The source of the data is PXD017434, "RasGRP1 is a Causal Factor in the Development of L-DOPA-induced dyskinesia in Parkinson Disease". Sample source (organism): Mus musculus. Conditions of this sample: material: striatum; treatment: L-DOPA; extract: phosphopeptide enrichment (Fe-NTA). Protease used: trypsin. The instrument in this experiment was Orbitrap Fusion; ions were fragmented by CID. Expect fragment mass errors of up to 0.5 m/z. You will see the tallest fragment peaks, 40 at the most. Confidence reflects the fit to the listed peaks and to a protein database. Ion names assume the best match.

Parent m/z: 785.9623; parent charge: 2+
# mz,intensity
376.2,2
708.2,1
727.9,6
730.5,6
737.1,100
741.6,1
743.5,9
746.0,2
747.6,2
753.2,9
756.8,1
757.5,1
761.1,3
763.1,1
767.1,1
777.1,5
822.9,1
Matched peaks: 376.2 is y_1 +K(+229.16) | 730.5 is y_5 | 743.5 is b_3-H3PO4 | 737.1 is parent-H3PO4 2+ | 777.1 is parent-H2O 2+
Proposed sequence: (+229.16)-SK(+229.16)S(+79.97)PASVK(+229.16)
Confidence: likely, 75%
Competing matches: (+229.16)-S(+79.97)K(+229.16)SPASVK(+229.16) - long shot, 10%